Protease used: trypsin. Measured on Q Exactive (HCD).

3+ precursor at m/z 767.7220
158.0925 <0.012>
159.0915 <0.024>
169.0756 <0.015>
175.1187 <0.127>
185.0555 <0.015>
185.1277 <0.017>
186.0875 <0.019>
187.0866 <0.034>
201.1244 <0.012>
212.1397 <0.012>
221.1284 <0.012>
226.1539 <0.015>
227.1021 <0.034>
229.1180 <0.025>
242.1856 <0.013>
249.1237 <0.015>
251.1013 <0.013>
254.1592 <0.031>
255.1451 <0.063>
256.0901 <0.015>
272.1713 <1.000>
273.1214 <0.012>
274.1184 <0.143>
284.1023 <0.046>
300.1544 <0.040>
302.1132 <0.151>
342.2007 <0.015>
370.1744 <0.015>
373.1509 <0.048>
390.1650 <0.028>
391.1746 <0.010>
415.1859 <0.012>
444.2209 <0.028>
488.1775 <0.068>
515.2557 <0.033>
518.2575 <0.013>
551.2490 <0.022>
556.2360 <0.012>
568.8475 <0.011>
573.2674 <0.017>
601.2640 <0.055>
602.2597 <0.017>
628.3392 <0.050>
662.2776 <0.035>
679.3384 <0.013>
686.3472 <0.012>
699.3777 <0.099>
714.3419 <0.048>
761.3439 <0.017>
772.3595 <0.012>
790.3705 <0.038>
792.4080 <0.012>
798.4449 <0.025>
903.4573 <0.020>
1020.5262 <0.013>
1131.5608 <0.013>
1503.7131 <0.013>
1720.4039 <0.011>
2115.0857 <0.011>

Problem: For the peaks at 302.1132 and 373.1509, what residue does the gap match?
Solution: A difference of 71.0377 is observed; it matches alanine (A), residue mass 71.0371.

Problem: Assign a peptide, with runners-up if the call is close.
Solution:
1. DWADLLKPEYSGQVALAGDPR (prob. 99%)

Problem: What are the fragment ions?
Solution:
m/z 175.1187: y1+ +R
m/z 272.1713: y2+ +P
m/z 444.2209: y4+ +GD
m/z 515.2557: y5+ +A
m/z 628.3392: y6+ +L
m/z 699.3777: y7+ +A
m/z 798.4449: y8+ +V
m/z 302.1132: b2+ +DW
m/z 373.1509: b3+ +A
m/z 488.1775: b4+ +D
m/z 601.2640: b5+ +L
m/z 714.3419: b6+ +L
m/z 1503.7131: b13+
m/z 158.0925: y1-NH3+
m/z 254.1592: y2-H2O+
m/z 255.1451: y2-NH3+
m/z 370.1744: y3-NH3+
m/z 249.1237: y5-H2O++
m/z 284.1023: b2-H2O+
m/z 274.1184: a2+
m/z 573.2674: a5+
m/z 686.3472: a6+
m/z 185.1277: int. AL
m/z 186.0875: int. GQ
m/z 201.1244: int. DL-CO
m/z 226.1539: int. KP
m/z 227.1021: int. PE
m/z 229.1180: int. DL
m/z 242.1856: int. LK
m/z 251.1013: int. YS
m/z 273.1214: int. SGQ
m/z 300.1544: int. ADL
m/z 342.2007: int. DLL
m/z 390.1650: int. PEY
m/z 518.2575: int. KPEY
m/z 662.2776: int. PEYSGQ
m/z 159.0915: Imm-W